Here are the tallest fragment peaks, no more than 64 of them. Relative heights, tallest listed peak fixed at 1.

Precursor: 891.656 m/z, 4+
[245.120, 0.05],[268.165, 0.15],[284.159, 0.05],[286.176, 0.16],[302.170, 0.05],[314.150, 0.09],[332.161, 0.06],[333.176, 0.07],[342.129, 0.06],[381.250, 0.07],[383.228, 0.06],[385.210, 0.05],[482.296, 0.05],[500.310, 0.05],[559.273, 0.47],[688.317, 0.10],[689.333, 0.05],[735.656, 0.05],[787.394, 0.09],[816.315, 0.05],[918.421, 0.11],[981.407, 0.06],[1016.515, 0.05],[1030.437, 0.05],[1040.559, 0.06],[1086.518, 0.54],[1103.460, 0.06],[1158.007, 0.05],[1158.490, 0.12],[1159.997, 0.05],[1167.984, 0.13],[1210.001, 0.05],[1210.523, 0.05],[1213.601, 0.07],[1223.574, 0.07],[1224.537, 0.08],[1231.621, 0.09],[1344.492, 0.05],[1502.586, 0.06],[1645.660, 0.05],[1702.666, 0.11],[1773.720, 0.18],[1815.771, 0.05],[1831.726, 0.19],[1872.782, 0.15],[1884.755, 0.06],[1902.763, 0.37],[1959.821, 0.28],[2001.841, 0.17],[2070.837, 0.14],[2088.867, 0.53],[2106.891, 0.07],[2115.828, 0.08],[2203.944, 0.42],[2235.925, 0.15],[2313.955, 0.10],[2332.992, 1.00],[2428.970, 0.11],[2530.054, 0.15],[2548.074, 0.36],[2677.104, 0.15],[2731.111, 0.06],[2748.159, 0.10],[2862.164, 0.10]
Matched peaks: [(333.18, "y3"), (559.27, "y5"), (688.32, "y6"), (787.39, "y7"), (918.42, "y8"), (1086.52, "y10"), (1223.57, "y11"), (816.32, "y12++"), (1831.73, "y14"), (1902.76, "y15"), (2001.84, "y16"), (2088.87, "y17"), (2235.93, "y18"), (2332.99, "y19"), (2548.07, "y21"), (2677.10, "y22"), (2748.16, "y23"), (2862.16, "y24"), (286.18, "b3"), (500.31, "b5"), (1016.52, "b10"), (1231.62, "b12"), (1884.76, "y15-H2O"), (2070.84, "y17-H2O"), (1158.01, "y19-H2O++"), (1158.49, "y19-NH3++"), (2530.05, "y21-H2O"), (2731.11, "y23-NH3"), (268.17, "b3-H2O"), (381.25, "b4-H2O"), (482.30, "b5-H2O"), (1213.60, "b12-H2O"), (284.16, "int SLT-H2O"), (302.17, "int SLT"), (314.15, "int PFS-H2O"), (332.16, "int PFS"), (342.13, "int PED")]
Top hit: VVSLTTTNAETNPFSVAAEC[+305.0682]HPAMVEPEDAK 0.90
PTMs: glutathionylation on C20; Chemical formula: C149H235N39O56S3; Backbone bonds with an ion: 20 of 30; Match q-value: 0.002; From protein: Dienelactone hydrolase domain-containing protein (SMACR_05023, A0A8S9A2Q1); Residues: 230-260; Precursor neutral mass: 3562.595 Da; Stretches of unproven order: V1-S3, L4-T5, T11-N12, A18-E19, P22-A23, P27-E28, D29-K31

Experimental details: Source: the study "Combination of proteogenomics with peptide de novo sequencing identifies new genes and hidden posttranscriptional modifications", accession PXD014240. The biological source of the sample is Sordaria macrospora. Sample details: strain: R19027 (wild type); genotype: wild type; genome: PRJNA391581; material: mycelium; time: 7 days; medium: BMM liquid medium; method: trypsin digestion, pH 8. Digest: trypsin.